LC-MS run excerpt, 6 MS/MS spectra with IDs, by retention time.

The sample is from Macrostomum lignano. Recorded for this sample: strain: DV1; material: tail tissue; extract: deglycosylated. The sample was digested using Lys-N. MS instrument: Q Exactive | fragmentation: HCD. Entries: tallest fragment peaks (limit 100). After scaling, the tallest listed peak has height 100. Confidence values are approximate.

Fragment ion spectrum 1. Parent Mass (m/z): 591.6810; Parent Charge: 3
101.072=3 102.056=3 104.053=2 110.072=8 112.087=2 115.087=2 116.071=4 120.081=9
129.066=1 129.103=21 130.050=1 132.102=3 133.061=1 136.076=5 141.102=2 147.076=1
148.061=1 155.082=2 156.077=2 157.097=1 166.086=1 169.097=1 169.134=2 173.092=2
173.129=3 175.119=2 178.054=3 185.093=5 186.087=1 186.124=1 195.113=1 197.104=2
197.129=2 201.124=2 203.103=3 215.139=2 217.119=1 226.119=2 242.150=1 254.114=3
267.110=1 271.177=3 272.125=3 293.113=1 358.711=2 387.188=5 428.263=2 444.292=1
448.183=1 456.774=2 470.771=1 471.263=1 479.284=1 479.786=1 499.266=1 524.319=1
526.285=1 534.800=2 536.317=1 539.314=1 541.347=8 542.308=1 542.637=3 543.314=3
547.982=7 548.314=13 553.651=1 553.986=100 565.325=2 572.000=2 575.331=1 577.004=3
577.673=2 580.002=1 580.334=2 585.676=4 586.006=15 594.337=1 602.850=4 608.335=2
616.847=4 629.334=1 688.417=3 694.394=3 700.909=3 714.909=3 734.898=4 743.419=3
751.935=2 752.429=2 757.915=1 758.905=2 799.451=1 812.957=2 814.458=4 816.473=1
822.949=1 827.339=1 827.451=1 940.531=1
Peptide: KTRSSRAGLQFPVGRI, confident, 99%
PTMs: none | Elemental formula: C77H133N27O21 | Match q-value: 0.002 | Residues the ladder does not order: K1-R3, S4-R6, A7-L9
Peak labels: 101.072 = Q immonium, 112.087 = R-NH3 immonium, 120.081 = F immonium, 132.102 = y1, 242.150 = AGL internal, 271.177 = y5++, 358.711 = b6++, 444.292 = y4, 456.774 = y8-NH3++, 470.771 = b9-NH3++, 479.284 = b9++, 479.786 = b9++ M+1, 524.319 = y5-NH3, 534.800 = b10-NH3++, 541.347 = y5, 542.308 = b5-H2O, 543.314 = b10++, 585.676 = parent-H2O+++, 586.006 = parent-NH3+++, 608.335 = b11-NH3++, 616.847 = b11++, 688.417 = y6, 694.394 = y13++, 714.909 = b13++, 734.898 = b14-NH3++, 743.419 = b14++, 799.451 = y7-NH3, 812.957 = b15-NH3++, 814.458 = y15-NH3++, 816.473 = y7, 827.451 = b8-NH3, 940.531 = b9-NH3

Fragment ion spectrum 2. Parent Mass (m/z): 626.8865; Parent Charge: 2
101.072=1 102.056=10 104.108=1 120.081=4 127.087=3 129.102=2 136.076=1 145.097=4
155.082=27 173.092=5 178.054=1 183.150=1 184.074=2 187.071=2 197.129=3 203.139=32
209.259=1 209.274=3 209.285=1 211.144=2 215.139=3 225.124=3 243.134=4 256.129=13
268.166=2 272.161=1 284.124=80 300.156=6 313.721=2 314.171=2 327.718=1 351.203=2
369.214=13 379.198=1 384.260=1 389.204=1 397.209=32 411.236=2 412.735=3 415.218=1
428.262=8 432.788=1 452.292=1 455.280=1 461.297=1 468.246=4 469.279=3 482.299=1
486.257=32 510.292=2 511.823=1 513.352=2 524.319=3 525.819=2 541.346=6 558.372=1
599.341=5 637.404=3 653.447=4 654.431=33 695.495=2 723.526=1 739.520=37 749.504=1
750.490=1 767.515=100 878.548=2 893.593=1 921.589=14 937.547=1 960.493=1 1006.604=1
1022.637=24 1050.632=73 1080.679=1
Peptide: TAVRLLLPGELA, confident, 99%
PTMs: none | Elemental formula: C57H101N15O16 | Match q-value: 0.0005 | Residues the ladder does not order: T1-A2, L11-A12
Peak labels: 102.056 = E immonium, 145.097 = a2, 155.082 = b2-H2O, 173.092 = b2, 183.150 = LP-CO internal, 187.071 = GE internal, 203.139 = y2, 211.144 = LP internal, 215.139 = EL-CO internal, 225.124 = EL-H2O internal, 243.134 = EL internal, 268.166 = LPG internal, 272.161 = b3, 284.124 = PGE internal, 300.156 = GEL internal, 314.171 = y3-H2O, 327.718 = b6++, 384.260 = b7++, 389.204 = y4, 397.209 = LPGE internal, 411.236 = b4-NH3, 428.262 = b4, 432.788 = b8++, 452.292 = b9-H2O++, 461.297 = b9++, 468.246 = y5-H2O, 482.299 = y9-H2O++, 486.257 = y5, 513.352 = a5, 524.319 = b5-NH3, 525.819 = b10++, 541.346 = b5, 599.341 = y6, 637.404 = b6-NH3, 654.431 = b6, 739.520 = a7, 749.504 = b7-H2O, 750.490 = b7-NH3, 767.515 = b7, 893.593 = a9, 921.589 = b9, 1022.637 = a10, 1050.632 = b10, 1080.679 = y10

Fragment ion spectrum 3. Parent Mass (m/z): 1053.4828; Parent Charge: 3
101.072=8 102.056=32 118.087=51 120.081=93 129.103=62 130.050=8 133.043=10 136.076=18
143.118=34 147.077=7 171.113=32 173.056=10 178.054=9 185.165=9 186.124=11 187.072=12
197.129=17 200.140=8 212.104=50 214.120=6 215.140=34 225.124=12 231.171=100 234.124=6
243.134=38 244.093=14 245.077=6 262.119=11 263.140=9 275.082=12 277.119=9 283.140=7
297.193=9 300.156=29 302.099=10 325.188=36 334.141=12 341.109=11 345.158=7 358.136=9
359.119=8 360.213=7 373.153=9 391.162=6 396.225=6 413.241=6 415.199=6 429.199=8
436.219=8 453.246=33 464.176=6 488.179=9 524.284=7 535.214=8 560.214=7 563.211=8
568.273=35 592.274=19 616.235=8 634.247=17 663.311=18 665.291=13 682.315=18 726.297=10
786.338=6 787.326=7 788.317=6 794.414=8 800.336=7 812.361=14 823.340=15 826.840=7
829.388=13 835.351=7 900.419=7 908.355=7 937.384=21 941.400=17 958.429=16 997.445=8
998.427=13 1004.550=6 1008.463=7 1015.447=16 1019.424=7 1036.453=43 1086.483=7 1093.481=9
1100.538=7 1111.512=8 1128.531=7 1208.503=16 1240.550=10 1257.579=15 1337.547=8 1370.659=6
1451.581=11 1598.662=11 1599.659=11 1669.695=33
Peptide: KYGQDAC[+57.0215]NVGDEGGFAPNIQDNFEGLELV via the M+2 peak, confident, 98%
PTMs: carbamidomethylation on C7 | Elemental formula: C136H202N36O49S | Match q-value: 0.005 | Residues the ladder does not order: K1-D5, P17-I19, Q20-L26
Peak labels: 101.072 = Q immonium, 102.056 = E immonium, 118.087 = y1, 120.081 = F immonium, 133.043 = C(cam) immonium, 136.076 = Y immonium, 231.171 = y2, 244.093 = EGG internal, 262.119 = GGF internal, 283.140 = APN internal, 300.156 = EGL internal, 302.099 = GDE internal, 325.188 = PNI internal, 334.141 = FEG internal, 358.136 = QDN internal, 359.119 = GDEG internal, 360.213 = y3, 373.153 = NFE-H2O internal, 391.162 = NFE internal, 396.225 = APNI internal, 413.241 = GLEL internal, 429.199 = EGLE internal, 453.246 = PNIQ internal, 464.176 = YGQD internal, 568.273 = PNIQD internal, 592.274 = b5, 663.311 = b6, 682.315 = PNIQDN internal, 726.297 = b14++, 823.340 = b7, 826.840 = b16-NH3++, 835.351 = b16++, 937.384 = b8, 997.445 = b19++, 1008.463 = a9, 1019.424 = b9-NH3, 1036.453 = b9, 1093.481 = b10, 1208.503 = b11, 1337.547 = b12, 1451.581 = b14, 1598.662 = b15, 1599.659 = b15 M+1, 1669.695 = b16

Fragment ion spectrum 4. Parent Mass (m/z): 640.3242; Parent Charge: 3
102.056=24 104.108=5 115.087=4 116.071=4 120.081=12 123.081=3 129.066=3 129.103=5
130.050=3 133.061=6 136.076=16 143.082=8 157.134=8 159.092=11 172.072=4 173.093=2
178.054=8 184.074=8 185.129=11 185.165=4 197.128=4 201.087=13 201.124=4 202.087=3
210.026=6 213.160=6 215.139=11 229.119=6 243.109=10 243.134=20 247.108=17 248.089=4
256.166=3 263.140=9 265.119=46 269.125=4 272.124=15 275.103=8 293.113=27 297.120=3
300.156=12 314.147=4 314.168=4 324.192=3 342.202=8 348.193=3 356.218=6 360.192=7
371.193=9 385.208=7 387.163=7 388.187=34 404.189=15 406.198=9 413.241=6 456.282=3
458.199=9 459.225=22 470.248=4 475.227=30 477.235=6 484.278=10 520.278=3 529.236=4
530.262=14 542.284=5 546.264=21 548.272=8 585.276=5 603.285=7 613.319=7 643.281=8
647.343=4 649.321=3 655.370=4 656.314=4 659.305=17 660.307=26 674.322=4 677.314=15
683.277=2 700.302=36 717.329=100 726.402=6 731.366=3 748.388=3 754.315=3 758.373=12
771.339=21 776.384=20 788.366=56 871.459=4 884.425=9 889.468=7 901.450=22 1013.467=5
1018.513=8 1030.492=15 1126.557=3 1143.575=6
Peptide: EYLAAEVLELAGNAARDN, confident, 99%
PTMs: none | Elemental formula: C82H131N23O30 | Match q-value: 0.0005 | Residues the ladder does not order: E1-Y2
Peak labels: 102.056 = a1, 115.087 = AA-CO internal, 129.066 = AG internal, 133.061 = y1, 136.076 = Y immonium, 143.082 = AA internal, 157.134 = LA-CO internal, 172.072 = GN internal, 173.093 = AE-CO internal, 185.129 = LA internal, 185.165 = VL-CO internal, 201.087 = AE internal, 201.124 = EV-CO internal, 213.160 = VL internal, 215.139 = LE-CO internal, 229.119 = EV internal, 243.109 = AGN internal, 243.134 = LE internal, 248.089 = y2, 256.166 = LAA internal, 265.119 = a2, 272.124 = AAE internal, 275.103 = b2-H2O, 293.113 = b2, 300.156 = AEV internal, 314.147 = AGNA internal, 324.192 = EVL-H2O internal, 342.202 = EVL internal, 348.193 = YLA internal, 356.218 = LEL internal, 371.193 = AAEV internal, 385.208 = LAAE internal, 387.163 = y3-NH3, 388.187 = b3-H2O, 404.189 = y3, 406.198 = b3, 413.241 = AEVL internal, 458.199 = y4-NH3, 459.225 = b4-H2O, 475.227 = y4, 477.235 = b4, 520.278 = a5, 529.236 = y5-NH3, 530.262 = b5-H2O, 546.264 = y5, 548.272 = b5, 613.319 = y12-NH3++, 643.281 = y6-NH3, 649.321 = a6, 659.305 = b6-H2O, 660.307 = y6, 677.314 = b6, 700.302 = y7-NH3, 717.329 = y7, 748.388 = a7, 758.373 = b7-H2O, 771.339 = y8-NH3, 776.384 = b7, 788.366 = y8, 871.459 = b8-H2O, 884.425 = y9-NH3, 889.468 = b8, 901.450 = y9, 1013.467 = y10-NH3, 1018.513 = b9, 1030.492 = y10, 1126.557 = y11-NH3, 1143.575 = y11

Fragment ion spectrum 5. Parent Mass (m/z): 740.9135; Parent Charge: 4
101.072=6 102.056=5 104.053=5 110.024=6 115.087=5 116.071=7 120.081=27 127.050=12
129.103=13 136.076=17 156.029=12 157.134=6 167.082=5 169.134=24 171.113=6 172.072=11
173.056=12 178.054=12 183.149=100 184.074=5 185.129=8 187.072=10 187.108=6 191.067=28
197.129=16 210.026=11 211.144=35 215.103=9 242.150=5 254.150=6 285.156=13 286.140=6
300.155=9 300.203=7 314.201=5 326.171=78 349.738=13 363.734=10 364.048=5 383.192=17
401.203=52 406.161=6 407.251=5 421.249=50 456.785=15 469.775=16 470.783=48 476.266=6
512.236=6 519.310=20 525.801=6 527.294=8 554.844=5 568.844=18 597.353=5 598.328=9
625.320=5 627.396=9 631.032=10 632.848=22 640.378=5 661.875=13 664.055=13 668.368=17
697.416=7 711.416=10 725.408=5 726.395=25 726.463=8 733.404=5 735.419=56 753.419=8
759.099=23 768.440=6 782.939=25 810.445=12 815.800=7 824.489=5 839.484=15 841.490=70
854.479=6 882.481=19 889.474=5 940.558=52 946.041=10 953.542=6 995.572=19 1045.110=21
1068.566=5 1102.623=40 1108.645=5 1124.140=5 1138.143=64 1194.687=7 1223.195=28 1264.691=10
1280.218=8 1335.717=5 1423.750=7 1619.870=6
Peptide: KRTGAIVDVPVGEELLGRVVDALGNPIDG via the M+1 peak, confident, 99%
PTMs: none | Elemental formula: C129H219N37O42 | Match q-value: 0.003 | Residues the ladder does not order: K1-I6, G17-R18, P26-I27, D28-G29
Peak labels: 102.056 = E immonium, 157.134 = AI-CO internal, 169.134 = VP-CO internal, 171.113 = LG internal, 172.072 = GN internal, 173.056 = y2-H2O, 183.149 = PI-CO internal, 185.129 = AI internal, 187.072 = GE internal, 187.108 = VD-CO internal, 191.067 = y2, 197.129 = VP internal, 211.144 = PI internal, 215.103 = VD internal, 242.150 = GAI internal, 254.150 = PVG internal, 285.156 = LGN internal, 286.140 = y3-H2O, 300.155 = DAL internal, 314.201 = b6++, 326.171 = PID internal, 363.734 = b7++, 383.192 = y4-H2O, 401.203 = y4, 421.249 = b8++, 470.783 = b9++, 512.236 = PVGEE internal, 519.310 = b10++, 568.844 = b11++, 597.353 = b12++, 625.320 = PVGEEL internal, 627.396 = b6, 631.032 = b18+++, 661.875 = b13++, 664.055 = b19+++, 726.395 = b14++, 726.463 = b7, 735.419 = b21+++, 759.099 = b22+++, 782.939 = b15++, 810.445 = y16-H2O++, 815.800 = b24+++, 839.484 = b16++, 841.490 = b8, 940.558 = b9, 946.041 = b18++, 995.572 = b19++, 1045.110 = b20++, 1102.623 = b21++, 1138.143 = b22++, 1194.687 = b23++, 1223.195 = b24++, 1280.218 = b25++, 1619.870 = y16-H2O

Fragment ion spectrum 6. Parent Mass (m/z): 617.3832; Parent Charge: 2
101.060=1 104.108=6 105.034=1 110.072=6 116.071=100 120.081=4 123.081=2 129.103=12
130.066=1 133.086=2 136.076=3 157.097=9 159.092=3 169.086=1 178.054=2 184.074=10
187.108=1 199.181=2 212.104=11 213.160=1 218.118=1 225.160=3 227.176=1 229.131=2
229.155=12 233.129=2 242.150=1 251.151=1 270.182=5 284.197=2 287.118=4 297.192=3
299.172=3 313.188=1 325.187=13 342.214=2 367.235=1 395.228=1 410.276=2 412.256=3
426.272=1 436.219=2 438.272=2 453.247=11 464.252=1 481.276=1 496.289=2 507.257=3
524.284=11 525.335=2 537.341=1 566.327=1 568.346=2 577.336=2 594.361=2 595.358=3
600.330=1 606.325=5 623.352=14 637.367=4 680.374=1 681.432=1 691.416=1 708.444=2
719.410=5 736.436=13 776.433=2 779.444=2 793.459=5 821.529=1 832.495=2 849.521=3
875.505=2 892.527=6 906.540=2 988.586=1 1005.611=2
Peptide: GVLPNIQAVLLP, confident, 99%
PTMs: none | Elemental formula: C58H100N14O15 | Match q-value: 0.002 | Residues the ladder does not order: G1-V2, Q7-A8
Peak labels: 116.071 = y1, 129.103 = a2, 157.097 = b2, 199.181 = LL-CO internal, 212.104 = PN internal, 213.160 = VL internal, 227.176 = LL internal, 229.155 = y2, 242.150 = IQ internal, 270.182 = b3, 284.197 = AVL internal, 299.172 = QAV internal, 313.188 = IQA internal, 325.187 = LPN internal, 367.235 = b4, 412.256 = IQAV internal, 438.272 = LPNI internal, 453.247 = PNIQ internal, 464.252 = b5-NH3, 481.276 = b5, 524.284 = PNIQA internal, 577.336 = b6-NH3, 594.361 = b6, 623.352 = PNIQAV internal, 776.433 = b8-NH3, 793.459 = b8, 875.505 = b9-NH3, 892.527 = b9, 988.586 = b10-NH3, 1005.611 = b10